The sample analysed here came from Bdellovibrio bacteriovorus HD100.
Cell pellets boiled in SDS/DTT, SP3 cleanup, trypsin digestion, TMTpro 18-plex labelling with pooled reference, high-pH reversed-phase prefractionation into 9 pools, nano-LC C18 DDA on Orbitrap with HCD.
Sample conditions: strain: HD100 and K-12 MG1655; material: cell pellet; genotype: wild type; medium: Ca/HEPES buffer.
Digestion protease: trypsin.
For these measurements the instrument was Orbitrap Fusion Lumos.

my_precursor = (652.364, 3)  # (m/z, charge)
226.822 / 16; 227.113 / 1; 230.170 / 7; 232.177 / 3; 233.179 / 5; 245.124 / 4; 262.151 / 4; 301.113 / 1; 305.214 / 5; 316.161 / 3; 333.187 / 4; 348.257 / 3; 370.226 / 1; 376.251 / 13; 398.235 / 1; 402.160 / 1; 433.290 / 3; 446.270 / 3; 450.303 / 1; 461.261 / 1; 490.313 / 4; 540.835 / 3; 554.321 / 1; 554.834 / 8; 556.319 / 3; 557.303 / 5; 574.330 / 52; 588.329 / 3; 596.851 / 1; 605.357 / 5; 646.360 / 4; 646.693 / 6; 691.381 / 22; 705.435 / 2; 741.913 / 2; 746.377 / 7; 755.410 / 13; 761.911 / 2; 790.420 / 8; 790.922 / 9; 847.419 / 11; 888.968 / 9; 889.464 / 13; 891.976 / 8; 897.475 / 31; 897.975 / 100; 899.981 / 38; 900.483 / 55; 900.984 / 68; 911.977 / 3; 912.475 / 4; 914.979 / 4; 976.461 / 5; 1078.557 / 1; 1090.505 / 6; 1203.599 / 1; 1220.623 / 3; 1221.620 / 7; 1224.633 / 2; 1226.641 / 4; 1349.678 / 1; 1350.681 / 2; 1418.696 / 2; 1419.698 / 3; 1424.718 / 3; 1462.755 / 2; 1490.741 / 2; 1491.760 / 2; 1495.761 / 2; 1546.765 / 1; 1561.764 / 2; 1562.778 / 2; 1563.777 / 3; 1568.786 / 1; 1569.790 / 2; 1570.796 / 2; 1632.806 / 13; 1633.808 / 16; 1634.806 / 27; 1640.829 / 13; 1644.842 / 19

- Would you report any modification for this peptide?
  Yes, the peptide is modified: a TMTpro tag on the N-terminus and a TMTpro tag on K3.

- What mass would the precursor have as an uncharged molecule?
  Take the m/z, subtract 1.00728, multiply what remains by 3, and you get 1954.070 Da.

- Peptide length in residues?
  13 amino acid residues.

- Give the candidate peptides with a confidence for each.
  [TMTpro]-AGK[TMTpro]NETGDQLASR, probability 0.99

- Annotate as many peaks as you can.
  [(245.12, "y2-NH3"), (262.15, "y2"), (301.11, "int. GDQ"), (305.21, "tag ion"), (316.16, "y3-NH3"), (333.19, "y3"), (348.26, "a1"), (376.25, "b1"), (402.16, "int. NETG"), (433.29, "b3 2+"), (446.27, "y4"), (490.31, "b4 2+"), (554.83, "b5 2+"), (556.32, "y5-H2O"), (557.30, "y5-NH3"), (574.33, "y5"), (605.36, "b6 2+"), (646.36, "precursor-H2O 3+"), (646.69, "precursor-NH3 3+"), (691.38, "b8 2+"), (746.38, "y7"), (755.41, "b9 2+"), (761.91, "y11 2+"), (790.42, "y12 2+"), (790.92, "y12 2+ isotope"), (847.42, "y8"), (976.46, "y9"), (1090.51, "y10")]

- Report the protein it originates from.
  Adventurous gliding motility protein U (B9G79_14345, A0A1Z3NB59), residues 304 to 316.

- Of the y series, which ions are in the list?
  y2, y3, y4, y5, y7, y8, y9, y10, y11 and y12.

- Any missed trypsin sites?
  Total missed: 1 (after K3).

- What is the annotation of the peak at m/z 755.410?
  At m/z 755.410 the ion is b9 2+, which denotes the first 9 residues (AGKNETGDQ), charge 2+.